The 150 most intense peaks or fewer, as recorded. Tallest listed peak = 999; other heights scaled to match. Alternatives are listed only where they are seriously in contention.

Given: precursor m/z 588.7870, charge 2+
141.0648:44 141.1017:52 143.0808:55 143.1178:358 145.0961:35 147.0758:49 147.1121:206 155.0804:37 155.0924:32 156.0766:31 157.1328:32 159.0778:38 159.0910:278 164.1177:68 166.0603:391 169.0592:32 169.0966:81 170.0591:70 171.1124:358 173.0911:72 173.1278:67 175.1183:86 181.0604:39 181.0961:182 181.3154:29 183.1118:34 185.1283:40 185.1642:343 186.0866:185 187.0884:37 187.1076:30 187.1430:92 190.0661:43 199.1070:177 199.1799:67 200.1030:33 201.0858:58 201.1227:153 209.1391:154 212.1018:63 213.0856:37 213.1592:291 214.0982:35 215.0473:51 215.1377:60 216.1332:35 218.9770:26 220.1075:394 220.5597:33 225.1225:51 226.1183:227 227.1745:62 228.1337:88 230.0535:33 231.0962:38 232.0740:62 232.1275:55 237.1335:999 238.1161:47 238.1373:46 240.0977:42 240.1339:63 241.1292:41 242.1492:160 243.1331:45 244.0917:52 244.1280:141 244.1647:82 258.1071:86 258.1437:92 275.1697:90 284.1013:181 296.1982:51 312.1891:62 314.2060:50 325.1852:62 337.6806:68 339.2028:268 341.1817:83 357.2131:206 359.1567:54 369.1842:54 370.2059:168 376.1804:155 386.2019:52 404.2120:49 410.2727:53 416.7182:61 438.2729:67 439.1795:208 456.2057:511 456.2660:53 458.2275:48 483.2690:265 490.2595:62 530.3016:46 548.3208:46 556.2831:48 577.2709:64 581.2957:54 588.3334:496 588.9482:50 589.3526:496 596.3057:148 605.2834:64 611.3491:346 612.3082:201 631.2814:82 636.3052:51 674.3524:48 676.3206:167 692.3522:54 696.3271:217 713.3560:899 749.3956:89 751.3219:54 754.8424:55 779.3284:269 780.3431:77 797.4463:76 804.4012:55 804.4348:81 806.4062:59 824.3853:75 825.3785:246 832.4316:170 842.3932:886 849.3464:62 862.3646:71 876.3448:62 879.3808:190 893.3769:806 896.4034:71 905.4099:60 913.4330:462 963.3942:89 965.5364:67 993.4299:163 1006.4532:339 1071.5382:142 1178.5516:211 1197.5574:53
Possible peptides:
1. AVINCADNTGAK | 0.99
Mods: none; Elemental formula: C47H81N15O18S; Calculated mass: 1175.5605 Da; Precursor mass error: -0.9 ppm; Bonds covered: 8 of 11; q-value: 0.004; Neutral mass: 1175.559 Da; Residues whose order the peaks leave open: A1-V2, N8-T9, G10-A11
Assigned peaks: 893.3769 (y9), 171.1124 (b2), 143.1178 (a2), 1006.4532 (y10), 779.3284 (y8), 147.1121 (y1), 676.3206 (y7), 201.1227 (y2-NH3), 258.1437 (y3-NH3), 275.1697 (y3), 605.2834 (y6), 876.3448 (y9-NH3), 490.2595 (y5)

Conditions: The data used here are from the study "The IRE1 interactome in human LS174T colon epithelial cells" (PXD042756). Sample: Homo sapiens. The sample: strain: LS174T; material: colon epithelial cell line. The proteins had been digested by trypsin. Spectrometer: Q Exactive. Charge deconvolution was applied to those fragments whose charge was readable.